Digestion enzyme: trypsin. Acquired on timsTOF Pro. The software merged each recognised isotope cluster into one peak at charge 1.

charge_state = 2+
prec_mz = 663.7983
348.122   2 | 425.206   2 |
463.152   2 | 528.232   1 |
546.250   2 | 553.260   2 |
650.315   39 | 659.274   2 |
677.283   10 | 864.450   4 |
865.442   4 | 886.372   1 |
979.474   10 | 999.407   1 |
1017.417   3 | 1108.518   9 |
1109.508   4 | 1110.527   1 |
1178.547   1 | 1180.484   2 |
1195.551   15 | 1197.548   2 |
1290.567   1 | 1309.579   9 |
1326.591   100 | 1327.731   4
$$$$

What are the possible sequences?
MSEDK[hydroxyisobutyryl]PQDYK
Posterior probability: 90%

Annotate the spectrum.
425.206 is y3 | 553.260 is y4 | 650.315 is y5 | 864.450 is y6 | 979.474 is y7 | 1108.518 is y8 | 1195.551 is y9 | 348.122 is b3 | 463.152 is b4 | 677.283 is b5 | 1017.417 is b8 | 1180.484 is b9 | 546.250 is y8-NH3 2+ | 659.274 is b5-H2O | 999.407 is b8-H2O | 1326.591 is precursor